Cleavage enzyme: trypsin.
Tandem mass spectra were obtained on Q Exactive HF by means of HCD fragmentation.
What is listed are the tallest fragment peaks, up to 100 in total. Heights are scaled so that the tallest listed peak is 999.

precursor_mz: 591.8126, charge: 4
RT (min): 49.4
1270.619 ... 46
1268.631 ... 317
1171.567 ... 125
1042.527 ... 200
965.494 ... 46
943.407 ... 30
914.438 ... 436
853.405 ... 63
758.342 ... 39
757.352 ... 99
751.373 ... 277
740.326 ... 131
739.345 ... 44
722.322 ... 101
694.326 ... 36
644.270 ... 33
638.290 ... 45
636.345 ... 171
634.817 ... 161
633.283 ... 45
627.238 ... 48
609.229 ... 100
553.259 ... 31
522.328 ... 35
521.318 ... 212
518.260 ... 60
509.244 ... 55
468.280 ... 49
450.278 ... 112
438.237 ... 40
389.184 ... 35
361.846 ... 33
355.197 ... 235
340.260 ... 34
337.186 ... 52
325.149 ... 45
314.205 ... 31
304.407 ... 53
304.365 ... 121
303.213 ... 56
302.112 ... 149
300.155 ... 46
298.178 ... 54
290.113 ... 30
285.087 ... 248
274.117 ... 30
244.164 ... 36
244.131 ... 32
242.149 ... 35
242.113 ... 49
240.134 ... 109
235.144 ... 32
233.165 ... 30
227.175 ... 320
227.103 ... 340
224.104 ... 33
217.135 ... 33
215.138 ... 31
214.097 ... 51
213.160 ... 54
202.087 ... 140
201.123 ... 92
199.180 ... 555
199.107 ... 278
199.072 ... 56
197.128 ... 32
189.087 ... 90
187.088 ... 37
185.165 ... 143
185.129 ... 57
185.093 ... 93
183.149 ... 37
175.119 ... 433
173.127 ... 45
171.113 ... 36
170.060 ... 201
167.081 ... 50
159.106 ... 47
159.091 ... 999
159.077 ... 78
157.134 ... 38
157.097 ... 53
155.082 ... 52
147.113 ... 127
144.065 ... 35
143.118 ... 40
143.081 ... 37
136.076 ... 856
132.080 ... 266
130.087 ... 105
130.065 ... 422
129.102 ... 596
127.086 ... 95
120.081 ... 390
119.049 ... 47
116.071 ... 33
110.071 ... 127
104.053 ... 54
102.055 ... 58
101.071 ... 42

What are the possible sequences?
WDTGPSLLLLPEKYDDAFKR (99%)

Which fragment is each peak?
y1+ 175.119 | y2+ 303.213 | y3+ 450.278 | y4+ 521.318 | y5+ 636.345 | y6+ 751.373 | y7+ 914.438 | y8+ 1042.527 | y9+ 1171.567 | y10+ 1268.631 | y10++ 634.817 | b2+ 302.112 | b6+ 644.270 | b7+ 757.352 | y3-NH3++ 217.135 | b7-H2O+ 739.345 | b9-H2O+ 965.494 | a2+ 274.117 | int GP-CO 127.086 | int GP 155.082 | int PS-CO 157.097 | int TG 159.077 | int PS-H2O 167.081 | int SL-CO 173.127 | int PS 185.093 | int PE-CO 199.107 | int LL-CO 199.180 | int SL 201.123 | int GPS-H2O 224.104 | int PE 227.103 | int LL 227.175 | int GPS 242.113 | int PSL 298.178 | int SLL 314.205 | int PEK-H2O 337.186 | int LLL 340.260 | int PEK 355.197 | int LPEK 468.280 | int PEKY 518.260 | int PEKYD 633.283 | imm(E) 102.055 | imm(F) 120.081 | imm(Y) 136.076 | imm(W) 159.091

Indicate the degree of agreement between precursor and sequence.
By calculation the m/z is 591.8113, which means an error of +2.2 ppm.

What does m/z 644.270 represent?
The peak at m/z 644.270 is the ion b6+, which here means the first 6 residues (WDTGPS), charge 1+.

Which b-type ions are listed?
b2, b6 and b7.